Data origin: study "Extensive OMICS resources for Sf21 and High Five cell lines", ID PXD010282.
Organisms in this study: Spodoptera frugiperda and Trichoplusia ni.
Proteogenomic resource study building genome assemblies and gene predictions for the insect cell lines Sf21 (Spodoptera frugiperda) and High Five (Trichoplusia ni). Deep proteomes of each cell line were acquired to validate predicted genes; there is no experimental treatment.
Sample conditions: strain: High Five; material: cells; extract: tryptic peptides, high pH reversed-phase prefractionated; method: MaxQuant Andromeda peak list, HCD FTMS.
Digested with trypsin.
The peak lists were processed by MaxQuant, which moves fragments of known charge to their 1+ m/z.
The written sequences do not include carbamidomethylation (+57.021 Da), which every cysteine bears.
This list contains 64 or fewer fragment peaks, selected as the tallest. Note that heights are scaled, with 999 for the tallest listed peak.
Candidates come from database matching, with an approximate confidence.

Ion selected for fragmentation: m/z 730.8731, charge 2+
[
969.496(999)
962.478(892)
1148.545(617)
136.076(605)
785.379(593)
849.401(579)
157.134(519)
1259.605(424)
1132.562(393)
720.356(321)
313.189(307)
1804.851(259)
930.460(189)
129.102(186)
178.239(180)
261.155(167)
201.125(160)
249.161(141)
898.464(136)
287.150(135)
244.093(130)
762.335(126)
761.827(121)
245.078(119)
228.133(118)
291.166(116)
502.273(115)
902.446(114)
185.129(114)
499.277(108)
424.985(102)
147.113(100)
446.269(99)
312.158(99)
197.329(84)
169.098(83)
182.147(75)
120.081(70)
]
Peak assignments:
129.102	y1-H2O
147.113	y1
157.134	a2
185.129	b2
291.166	y3
313.189	b3
720.356	y7
849.401	y8
962.478	y9
1148.545	y10
1259.605	y11-NH3
Top hit: ALQWLEAEQTSGK
Confidence: high
PTMs: none; Elemental formula: C64H101N17O22; Calculated mass: 1459.7307 Da; Error: +0.6 ppm; Matched intensity: 43%; Cleavages seen: 7 of 12; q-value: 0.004; Residues the ladder does not order: A1-L2, A7-T10, S11-G12